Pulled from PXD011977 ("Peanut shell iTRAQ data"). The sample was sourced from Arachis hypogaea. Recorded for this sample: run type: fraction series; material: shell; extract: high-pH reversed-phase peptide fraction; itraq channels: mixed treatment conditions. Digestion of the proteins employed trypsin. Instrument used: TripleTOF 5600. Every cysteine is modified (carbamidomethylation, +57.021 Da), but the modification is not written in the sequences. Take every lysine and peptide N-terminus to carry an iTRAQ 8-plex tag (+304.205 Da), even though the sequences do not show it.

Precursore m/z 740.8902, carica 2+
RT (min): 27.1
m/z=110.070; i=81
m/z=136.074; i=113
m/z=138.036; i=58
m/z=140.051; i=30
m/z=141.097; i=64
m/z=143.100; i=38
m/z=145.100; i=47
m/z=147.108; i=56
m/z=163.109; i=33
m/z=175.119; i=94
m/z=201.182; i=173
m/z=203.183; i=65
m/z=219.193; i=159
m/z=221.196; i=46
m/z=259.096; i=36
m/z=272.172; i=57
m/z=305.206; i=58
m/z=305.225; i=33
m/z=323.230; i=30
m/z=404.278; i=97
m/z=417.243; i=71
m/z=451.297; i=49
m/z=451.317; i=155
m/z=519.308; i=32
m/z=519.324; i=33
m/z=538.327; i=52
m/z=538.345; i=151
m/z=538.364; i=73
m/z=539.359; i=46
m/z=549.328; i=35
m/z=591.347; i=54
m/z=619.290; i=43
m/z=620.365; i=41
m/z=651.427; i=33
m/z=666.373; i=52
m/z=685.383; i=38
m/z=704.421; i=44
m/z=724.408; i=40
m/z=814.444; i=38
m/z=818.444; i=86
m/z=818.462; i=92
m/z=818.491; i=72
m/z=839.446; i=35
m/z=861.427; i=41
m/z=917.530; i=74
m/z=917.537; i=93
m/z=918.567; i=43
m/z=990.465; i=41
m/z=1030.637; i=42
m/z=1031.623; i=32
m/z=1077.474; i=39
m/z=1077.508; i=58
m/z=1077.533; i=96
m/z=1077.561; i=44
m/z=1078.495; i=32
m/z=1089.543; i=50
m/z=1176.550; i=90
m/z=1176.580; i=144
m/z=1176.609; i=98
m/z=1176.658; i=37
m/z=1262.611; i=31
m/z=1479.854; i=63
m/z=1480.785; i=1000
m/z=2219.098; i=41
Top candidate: VSELESDIER, probable
Mods: only the fixed ones
Formula: C55[13C]7H105N16[15N]O24
Precursor mass error: -4.4 ppm
Intensity explained: 9%
Bonds covered: 5 of 9
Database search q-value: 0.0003
Observed mass: 1479.766 Da
Annotation:
175.119 y1
417.243 y3
861.427 y7
990.465 y8
1077.508 y9
404.278 b1
620.365 b3